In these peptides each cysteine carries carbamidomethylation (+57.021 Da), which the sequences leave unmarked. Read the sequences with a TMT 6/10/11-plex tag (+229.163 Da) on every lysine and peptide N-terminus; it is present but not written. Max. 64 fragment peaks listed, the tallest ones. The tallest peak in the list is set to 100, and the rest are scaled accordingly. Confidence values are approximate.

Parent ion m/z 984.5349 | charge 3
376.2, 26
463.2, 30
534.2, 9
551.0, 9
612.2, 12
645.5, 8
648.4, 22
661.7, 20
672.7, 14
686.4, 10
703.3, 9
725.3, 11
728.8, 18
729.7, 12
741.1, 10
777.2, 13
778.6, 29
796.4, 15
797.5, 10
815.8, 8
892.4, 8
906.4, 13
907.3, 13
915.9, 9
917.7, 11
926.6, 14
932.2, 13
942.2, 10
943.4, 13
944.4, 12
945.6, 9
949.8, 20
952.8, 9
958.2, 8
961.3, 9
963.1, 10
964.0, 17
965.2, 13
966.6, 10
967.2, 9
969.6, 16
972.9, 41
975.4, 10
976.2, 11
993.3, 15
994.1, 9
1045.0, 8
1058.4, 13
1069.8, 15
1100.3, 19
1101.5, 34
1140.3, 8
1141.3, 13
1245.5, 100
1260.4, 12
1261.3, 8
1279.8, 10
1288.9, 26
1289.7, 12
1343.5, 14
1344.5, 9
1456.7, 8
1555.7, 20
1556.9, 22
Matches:
1. NFVINQIGDILVQQFSEENASK (prob. 0.99)
Modified residues: only the fixed ones
Explained intensity: 42%
Cleavages seen: 13 of 21
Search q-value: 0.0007
Protein: Rho guanine nucleotide exchange factor 28 (Arhgef28, P97433)
Protein positions: 922-943
Protein's organism: Mus musculus
Stretches of unproven order: N1-I4, N5-I7, G8-I10
Fragment assignments: y1 = 376.2, y2 = 463.2, y3 = 534.2, y4 = 648.4, y5 = 777.2, y6 = 906.4, y7 = 993.3, y8 = 1140.3, b4 = 703.3, b7 = 1058.4, b10 = 1343.5, b11 = 1456.7, b11++ = 728.8, b12 = 1555.7, b12++ = 778.6, b20++ = 1245.5, b21++ = 1288.9, y7-H2O = 975.4, b21-H2O++ = 1279.8, y7 isotope = 994.1, b10 isotope = 1344.5

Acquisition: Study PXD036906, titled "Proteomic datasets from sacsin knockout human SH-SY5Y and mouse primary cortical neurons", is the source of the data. The material is from Mus musculus. Proteolysis: trypsin. Dissociation method: CID. MS2 resolution: low (0.5 m/z tolerance).